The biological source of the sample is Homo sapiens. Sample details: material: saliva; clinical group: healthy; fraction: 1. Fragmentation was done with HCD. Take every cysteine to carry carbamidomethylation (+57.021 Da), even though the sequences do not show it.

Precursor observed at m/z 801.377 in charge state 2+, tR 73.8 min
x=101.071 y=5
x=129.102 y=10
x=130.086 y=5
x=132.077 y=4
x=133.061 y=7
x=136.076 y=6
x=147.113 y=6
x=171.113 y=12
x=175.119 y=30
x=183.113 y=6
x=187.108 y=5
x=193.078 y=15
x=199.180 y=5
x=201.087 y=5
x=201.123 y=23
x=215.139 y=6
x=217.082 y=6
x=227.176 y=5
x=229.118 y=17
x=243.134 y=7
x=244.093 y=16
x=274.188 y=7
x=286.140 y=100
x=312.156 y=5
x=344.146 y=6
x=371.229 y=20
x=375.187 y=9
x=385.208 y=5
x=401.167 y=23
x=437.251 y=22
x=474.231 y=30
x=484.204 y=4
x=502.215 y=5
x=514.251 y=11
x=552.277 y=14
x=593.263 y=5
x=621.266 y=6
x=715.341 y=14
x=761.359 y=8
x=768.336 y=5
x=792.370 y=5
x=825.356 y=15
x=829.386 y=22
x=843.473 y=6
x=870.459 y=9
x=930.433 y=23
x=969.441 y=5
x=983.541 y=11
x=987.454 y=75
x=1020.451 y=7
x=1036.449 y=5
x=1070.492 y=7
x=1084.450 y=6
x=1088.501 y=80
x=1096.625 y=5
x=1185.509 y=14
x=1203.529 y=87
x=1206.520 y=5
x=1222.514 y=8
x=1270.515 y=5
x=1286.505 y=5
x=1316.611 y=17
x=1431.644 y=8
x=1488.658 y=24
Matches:
1) IGDLDTGTNYDYVR - 0.99
Mods: none; Bond coverage: 13 of 13; Observed mass: 1600.739 Da
Fragment assignments: 136.076 imm(Y) | 171.113 b2+ | 175.119 y1+ | 201.123 DL-CO internal | 217.082 DT internal | 229.118 DL internal | 274.188 y2+ | 286.140 b3+ | 344.146 DLD internal | 401.167 GDLD internal | 437.251 y3+ | 514.251 b5+ | 552.277 y4+ | 593.263 y10-H2O++ | 715.341 y5+ | 792.370 p-H2O++ | 829.386 y6+ | 930.433 y7+ | 969.441 y8-H2O+ | 987.454 y8+ | 1070.492 y9-H2O+ | 1088.501 y9+ | 1185.509 y10-H2O+ | 1203.529 y10+ | 1316.611 y11+ | 1431.644 y12+ | 1488.658 y13+